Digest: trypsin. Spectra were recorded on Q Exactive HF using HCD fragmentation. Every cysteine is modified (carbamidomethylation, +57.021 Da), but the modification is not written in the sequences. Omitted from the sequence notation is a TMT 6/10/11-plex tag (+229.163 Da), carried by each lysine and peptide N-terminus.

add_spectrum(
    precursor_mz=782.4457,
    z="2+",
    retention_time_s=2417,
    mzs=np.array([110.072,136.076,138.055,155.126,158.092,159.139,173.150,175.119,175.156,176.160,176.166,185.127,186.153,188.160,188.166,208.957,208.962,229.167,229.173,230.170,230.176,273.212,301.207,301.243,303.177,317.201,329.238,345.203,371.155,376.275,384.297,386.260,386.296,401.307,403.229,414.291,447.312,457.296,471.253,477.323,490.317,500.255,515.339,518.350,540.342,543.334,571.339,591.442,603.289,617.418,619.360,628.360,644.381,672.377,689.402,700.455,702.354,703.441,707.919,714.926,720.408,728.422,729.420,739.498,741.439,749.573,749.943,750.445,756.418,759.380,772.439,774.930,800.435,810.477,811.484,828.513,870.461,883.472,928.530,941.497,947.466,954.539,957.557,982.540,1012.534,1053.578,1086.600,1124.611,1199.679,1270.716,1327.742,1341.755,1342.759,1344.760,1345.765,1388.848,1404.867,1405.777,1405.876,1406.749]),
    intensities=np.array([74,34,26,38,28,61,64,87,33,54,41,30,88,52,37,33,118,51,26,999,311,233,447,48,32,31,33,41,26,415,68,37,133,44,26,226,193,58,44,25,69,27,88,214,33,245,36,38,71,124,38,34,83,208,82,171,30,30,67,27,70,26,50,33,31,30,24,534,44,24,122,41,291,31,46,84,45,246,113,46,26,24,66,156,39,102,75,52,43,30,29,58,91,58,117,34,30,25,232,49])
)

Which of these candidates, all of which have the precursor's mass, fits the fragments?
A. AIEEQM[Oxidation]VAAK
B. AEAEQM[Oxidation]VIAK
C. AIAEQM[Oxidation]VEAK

The answer is A. Count the b and y ions that match: 10 for A, 3 for B and 4 for C.

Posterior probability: 99%
Fragment matches:
- 230.170: whole tag
- 273.212: a1
- 301.207: b1
- 376.275: y1
- 386.296: a2
- 414.291: b2
- 447.312: y2
- 515.339: a3
- 518.350: y3
- 543.334: b3
- 617.418: y4
- 644.381: a4
- 672.377: b4
- 700.455: y5-64
- 750.445: precursor-64^2
- 772.439: a5
- 800.435: b5
- 828.513: y6-64
- 883.472: b6-64
- 947.466: b6
- 957.557: y7-64
- 982.540: b7-64
- 1053.578: b8-64
- 1086.600: y8-64
- 1124.611: b9-64
- 1199.679: y9-64